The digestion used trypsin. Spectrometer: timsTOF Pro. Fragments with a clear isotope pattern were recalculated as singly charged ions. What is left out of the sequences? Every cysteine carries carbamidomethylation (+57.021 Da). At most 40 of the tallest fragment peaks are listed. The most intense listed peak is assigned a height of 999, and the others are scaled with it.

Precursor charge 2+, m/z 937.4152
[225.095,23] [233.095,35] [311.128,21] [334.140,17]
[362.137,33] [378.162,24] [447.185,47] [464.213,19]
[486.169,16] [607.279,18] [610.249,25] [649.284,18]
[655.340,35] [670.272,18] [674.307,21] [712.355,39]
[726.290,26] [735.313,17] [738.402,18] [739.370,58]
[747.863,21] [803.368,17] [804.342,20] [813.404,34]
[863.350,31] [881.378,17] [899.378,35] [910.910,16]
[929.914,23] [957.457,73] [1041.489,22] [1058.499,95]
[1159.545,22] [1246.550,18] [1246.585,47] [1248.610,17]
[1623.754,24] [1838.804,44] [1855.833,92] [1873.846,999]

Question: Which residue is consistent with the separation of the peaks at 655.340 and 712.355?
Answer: The separation is 57.015, consistent with glycine (G) at residue mass 57.021.

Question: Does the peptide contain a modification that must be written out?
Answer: No, none to report.

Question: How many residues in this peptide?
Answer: Residue count: 17.

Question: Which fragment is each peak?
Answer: b2-H2O at 233.095, b3-H2O at 362.137, b5-H2O at 610.249, y5 at 655.340, y13++ at 674.307, y6 at 712.355, y14++ at 747.863, y15-H2O++ at 803.368, y7 at 813.404, b8-H2O at 899.378, y9 at 957.457, y10-NH3 at 1041.489, y10 at 1058.499, y11 at 1159.545, y12 at 1246.585, y15 at 1623.754, parent at 1873.846

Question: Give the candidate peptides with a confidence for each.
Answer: YSEFTSTTSGTGHNQTR, probability 99%

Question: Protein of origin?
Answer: Adhesion G protein-coupled receptor E5 (ADGRE5, P48960), residues 810 to 826.